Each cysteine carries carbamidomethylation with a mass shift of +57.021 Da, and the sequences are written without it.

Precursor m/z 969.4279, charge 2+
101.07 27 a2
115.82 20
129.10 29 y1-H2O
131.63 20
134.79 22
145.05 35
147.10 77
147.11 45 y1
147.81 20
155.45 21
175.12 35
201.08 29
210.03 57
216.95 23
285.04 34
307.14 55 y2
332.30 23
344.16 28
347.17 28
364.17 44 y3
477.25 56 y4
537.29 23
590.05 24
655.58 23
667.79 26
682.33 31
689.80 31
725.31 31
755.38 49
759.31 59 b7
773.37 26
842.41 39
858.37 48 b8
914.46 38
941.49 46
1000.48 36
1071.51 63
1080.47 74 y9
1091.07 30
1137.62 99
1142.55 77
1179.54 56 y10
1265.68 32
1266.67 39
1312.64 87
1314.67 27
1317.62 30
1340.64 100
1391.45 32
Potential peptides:
1. GANDTYHVSLCDQLGCK (very likely)
PTMs: only the fixed ones | Intensity explained: 25% | Taxon: Chlamydomonas reinhardtii | Precursor neutral mass: 1936.841 Da | Stretches of unproven order: G1-H7, S9-Q13

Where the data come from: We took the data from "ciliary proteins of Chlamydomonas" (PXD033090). Source species: Chlamydomonas reinhardtii. The sample: strain: 21gr (CC-1690, mt+); genotype: wild type; material: cilia. Protein cleavage by trypsin. MS2 spectra: HCD, acquired on Q Exactive HF.